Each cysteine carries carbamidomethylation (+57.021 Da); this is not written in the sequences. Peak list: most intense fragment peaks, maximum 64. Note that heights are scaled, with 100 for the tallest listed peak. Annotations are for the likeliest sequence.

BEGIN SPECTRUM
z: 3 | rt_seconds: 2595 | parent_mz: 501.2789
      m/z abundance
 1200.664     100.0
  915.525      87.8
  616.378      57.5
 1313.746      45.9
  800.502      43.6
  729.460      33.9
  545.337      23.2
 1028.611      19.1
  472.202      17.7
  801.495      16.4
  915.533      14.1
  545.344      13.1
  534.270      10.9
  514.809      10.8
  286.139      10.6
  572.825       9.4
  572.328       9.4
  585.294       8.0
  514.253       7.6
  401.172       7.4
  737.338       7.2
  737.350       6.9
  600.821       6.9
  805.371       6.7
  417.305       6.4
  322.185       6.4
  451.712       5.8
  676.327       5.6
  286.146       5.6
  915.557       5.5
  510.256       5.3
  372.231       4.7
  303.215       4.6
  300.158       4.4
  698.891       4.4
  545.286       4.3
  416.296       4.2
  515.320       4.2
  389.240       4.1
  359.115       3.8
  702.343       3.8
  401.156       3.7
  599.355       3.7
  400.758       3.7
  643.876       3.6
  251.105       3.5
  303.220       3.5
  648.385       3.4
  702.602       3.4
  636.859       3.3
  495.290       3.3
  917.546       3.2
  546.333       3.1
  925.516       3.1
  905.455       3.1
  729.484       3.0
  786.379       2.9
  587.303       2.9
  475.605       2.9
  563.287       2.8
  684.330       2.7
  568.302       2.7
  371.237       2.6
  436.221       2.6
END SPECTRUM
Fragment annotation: 303.22 is y2 +KR | 416.30 is y3 +L | 545.34 is y4 +E | 616.38 is y5 +A | 729.46 is y6 +L | 800.50 is y7 +A | 400.76 is y7²⁺ | 915.53 is y8 +D | 1028.61 is y9 +I | 514.81 is y9²⁺ | 572.33 is y10²⁺ +D | 1200.66 is y11 +G | 1313.75 is y12 +L | 587.30 is b6 | 702.34 is b7 +D | 599.36 is y5-NH3 | 698.89 is y13-H2O²⁺ | 684.33 is b7-H2O | 286.14 is int. LGD | 300.16 is int. IDA | 572.83 is y10²⁺ 13C
Proposed sequence: STLGDIDALAELKR
How sure: confident, 99%
Alternative assignments: none
Molecular formula: C64H112N18O23 | Monoisotopic mass: 1500.8148 Da | Precursor mass error: +0.1 ppm | Intensity explained: 65% | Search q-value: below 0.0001 | From protein: Small ribosomal subunit protein bS1 (D1631_12990, A0A3M7L991) | Protein's organism: Chryseobacterium nematophagum

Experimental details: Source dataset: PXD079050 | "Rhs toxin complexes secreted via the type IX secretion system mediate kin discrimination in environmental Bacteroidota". Derived from Chryseobacterium nematophagum. Protease for the digest: trypsin. Measured on timsTOF HT.